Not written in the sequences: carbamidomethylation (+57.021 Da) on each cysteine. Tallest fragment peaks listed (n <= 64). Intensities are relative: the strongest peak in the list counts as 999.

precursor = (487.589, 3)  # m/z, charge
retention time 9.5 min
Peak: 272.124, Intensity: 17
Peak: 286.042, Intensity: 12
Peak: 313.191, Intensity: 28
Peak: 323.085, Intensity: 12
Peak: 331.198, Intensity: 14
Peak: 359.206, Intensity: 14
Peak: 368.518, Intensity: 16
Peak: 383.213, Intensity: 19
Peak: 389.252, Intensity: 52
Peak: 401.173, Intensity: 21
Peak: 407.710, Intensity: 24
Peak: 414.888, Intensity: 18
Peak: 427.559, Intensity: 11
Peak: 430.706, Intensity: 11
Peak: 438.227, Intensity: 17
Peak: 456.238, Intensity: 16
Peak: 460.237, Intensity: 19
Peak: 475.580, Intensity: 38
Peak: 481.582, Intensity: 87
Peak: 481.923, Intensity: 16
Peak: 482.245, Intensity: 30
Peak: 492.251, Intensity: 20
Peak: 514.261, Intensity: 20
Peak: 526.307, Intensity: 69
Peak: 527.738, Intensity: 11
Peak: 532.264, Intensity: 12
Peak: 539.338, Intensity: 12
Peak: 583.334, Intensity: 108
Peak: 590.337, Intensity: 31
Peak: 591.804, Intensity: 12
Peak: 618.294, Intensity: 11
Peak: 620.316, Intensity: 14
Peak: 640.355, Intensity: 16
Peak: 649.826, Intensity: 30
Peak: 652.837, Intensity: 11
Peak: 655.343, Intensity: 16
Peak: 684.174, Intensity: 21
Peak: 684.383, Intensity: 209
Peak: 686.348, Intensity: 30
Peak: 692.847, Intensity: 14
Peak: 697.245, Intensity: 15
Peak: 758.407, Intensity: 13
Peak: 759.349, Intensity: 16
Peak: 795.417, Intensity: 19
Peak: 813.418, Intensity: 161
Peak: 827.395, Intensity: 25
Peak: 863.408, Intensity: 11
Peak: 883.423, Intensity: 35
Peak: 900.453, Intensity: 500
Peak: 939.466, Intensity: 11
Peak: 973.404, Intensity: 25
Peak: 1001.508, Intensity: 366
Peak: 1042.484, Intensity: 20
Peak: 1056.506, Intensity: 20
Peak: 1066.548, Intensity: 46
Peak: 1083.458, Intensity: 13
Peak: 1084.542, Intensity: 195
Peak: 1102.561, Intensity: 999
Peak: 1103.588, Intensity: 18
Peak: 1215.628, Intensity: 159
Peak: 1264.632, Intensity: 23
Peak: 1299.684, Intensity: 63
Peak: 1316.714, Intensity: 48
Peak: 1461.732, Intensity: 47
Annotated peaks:
389.252	y3
526.307	y4
583.334	y5
684.383	y6
813.418	y7
900.453	y8
1001.508	y9
1102.561	y10
1215.628	y11
460.237	b5
795.417	y7-18
883.423	y8-17
492.251	y9-18^2
1084.542	y10-18
649.826	y12-18^2
759.349	b8-18
527.738	b11-18^2
481.582	parent-18^3
Candidate: SGTITTSETGHTIR (prob. 0.90)
Modifications: none | Formula: C59H101N19O24 | Theoretical neutral mass: 1459.7267 Da | Explained intensity: 76% | Cleavages seen: 9 of 13 | Neutral mass: 1459.745 Da

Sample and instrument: Species: Phytophthora nicotianae. The sample: material: zoospore cell body membrane fraction; time: zoospore stage; medium: V8 liquid medium, then 2% water agar for 7 days, zoospores released in water; extract: membrane-enriched (Mem-PER), SDS-PAGE gel band in-gel tryptic digest. Proteins were digested with trypsin. MS instrument: timsTOF Pro.